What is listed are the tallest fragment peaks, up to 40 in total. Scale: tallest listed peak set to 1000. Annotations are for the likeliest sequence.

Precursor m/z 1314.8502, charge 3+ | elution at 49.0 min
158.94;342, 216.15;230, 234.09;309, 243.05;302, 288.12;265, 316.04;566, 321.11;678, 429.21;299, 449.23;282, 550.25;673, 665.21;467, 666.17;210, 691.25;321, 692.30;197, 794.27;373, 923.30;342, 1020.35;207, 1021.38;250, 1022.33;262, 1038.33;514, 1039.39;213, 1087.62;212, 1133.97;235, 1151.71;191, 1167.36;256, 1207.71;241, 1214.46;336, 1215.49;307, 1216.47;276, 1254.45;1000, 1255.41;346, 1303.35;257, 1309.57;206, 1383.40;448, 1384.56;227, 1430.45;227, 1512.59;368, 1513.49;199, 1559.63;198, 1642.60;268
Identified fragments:
ion	m/z
y2	234.09
y3	321.11
y4	449.23
y5	550.25
y6	665.21
y7	794.27
y8	923.30
y9	1038.33
y10	1167.36
y11	1254.45
y12	1383.40
y13	1512.59
b2	316.04
b3	429.21
b5	691.25
b9	1214.46
b11	1430.45
b12	1559.63
b17²⁺	1087.62
b18²⁺	1151.71
y9-H2O	1020.35
a2	288.12
y2-H2O or y4-H2O²⁺	216.15
y9-NH3 or b16-H2O²⁺	1021.38
Imm-W	158.94
y6 13C	666.17
y9 13C	1039.39
b9 13C	1215.49
y11 13C	1255.41
y12 13C	1384.56
y13 13C	1513.49
Possible peptides:
  WELFDQHEESEEEENQNQEEESEDEEDTQSSK (prob. 99%)
Modified residues: none
Molecular formula: C159H228N42O76
Theoretical neutral mass: 3941.5267 Da
Bond coverage: 20 of 31

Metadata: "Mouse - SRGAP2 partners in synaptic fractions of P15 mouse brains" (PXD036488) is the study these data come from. Species: Mus musculus. The study identifies proteins that form complexes with SRGAP2 in developing synapses. Conditions of this sample: strain: Swiss; material: brain synaptic membrane fraction; time: postnatal day 15; extract: co-immunoprecipitation, on-bead tryptic digest. Proteins were subjected to digestion with trypsin. Instrument: Orbitrap Fusion; fragmentation: HCD. MS2 resolution: low (0.5 m/z tolerance).